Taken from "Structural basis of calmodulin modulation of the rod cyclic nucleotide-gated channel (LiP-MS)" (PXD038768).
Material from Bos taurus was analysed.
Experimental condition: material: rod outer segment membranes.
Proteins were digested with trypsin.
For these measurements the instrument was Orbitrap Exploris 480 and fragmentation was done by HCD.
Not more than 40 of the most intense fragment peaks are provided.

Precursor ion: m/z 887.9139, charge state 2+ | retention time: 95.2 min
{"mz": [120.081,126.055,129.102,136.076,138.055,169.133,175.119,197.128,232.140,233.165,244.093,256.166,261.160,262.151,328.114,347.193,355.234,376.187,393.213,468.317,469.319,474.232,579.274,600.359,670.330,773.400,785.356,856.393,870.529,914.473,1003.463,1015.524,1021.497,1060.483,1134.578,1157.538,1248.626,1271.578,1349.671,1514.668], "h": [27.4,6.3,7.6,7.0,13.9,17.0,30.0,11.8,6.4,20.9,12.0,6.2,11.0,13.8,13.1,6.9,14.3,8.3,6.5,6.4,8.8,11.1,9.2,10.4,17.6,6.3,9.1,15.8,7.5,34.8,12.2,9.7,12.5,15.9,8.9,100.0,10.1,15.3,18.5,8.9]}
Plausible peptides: {"FLDQNPGFADQYFGR": "confident"}
Formula: C82H111N21O24
Monoisotopic mass: 1773.8111 Da
Mass error: +1.2 ppm
Explained intensity: 55%
Backbone bonds with an ion: 11 of 14
Source protein: Rod cGMP-specific 3',5'-cyclic phosphodiesterase subunit beta (PDE6B, P23439)
Protein positions: 11-25
Organism: Bos taurus
Measured neutral mass: 1773.813 Da
Fragment annotation:
175.119,y1 +R
232.140,y2 +G
670.330,y5 +QYF
785.356,y6 +D
856.393,y7 +A
1003.463,y8 +F
1060.483,y9 +G
1157.538,y10 +P
579.274,y10²⁺
1271.578,y11 +N
1514.668,y13 +DQ
261.160,b2 +FL
376.187,b3 +D
233.165,a2
244.093,int DQ
120.081,immonium F
136.076,immonium Y